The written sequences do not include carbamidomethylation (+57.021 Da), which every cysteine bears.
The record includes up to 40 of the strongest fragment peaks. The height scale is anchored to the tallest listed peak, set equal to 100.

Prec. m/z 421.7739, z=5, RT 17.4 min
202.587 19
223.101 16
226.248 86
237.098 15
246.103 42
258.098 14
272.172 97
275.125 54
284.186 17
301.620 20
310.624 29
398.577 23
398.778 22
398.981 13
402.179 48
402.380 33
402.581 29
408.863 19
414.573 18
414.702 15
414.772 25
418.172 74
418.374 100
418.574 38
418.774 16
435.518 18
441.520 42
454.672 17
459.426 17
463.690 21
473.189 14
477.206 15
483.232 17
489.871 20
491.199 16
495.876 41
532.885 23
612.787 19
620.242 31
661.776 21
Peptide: HHESEYGTTHSEDRS[Phospho]PR, probability 0.90; alternatively HHESEYGTTHS[Phospho]EDRSPR, probability 0.05
The fragments leave the site open.
Elemental formula: C82H122N29O35P; Monoisotopic mass: 2103.8396 Da; Explained intensity: 70%; Backbone bonds with an ion: 7 of 16; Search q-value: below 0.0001; Observed mass: 2103.833 Da; Order not shown by the fragments: G7-H10, S11-S15, P16-R17
Peak labels for the leading candidate: precursor-NH3^5 = 418.374; y2 = 272.172; precursor-H2O^5 = 418.172; b2 = 275.125; precursor-H3PO4^5 = 402.179; y11^3 = 441.520; b4^2 = 246.103; y12^3 = 495.876; precursor-NH3^5 iso1 = 418.574; precursor-H3PO4^5 iso1 = 402.380; b5 = 620.242; b5^2 = 310.624; precursor-H3PO4^5 iso2 = 402.581; y11^2 = 661.776; y7^2 = 463.690; b5-H2O^2 = 301.620; y11-H3PO4^2 = 612.787; b3^2 = 202.587; y8-H3PO4^2 = 483.232; precursor-NH3^5 iso2 = 418.774; b4 = 491.199; b4-H2O^2 = 237.098; y7-H3PO4^2 = 414.702; b4-H2O = 473.189

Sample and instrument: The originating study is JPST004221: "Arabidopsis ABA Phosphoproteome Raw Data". The sample is from Arabidopsis thaliana. The sample: strain: Col-0; genotype: wild type; material: root; treatment: abscisic acid (ABA); dose: 50 µM; time: 0 min; extract: phosphopeptide enrichment (HAMMOC). The protease used was trypsin. Measured on Q Exactive (HCD).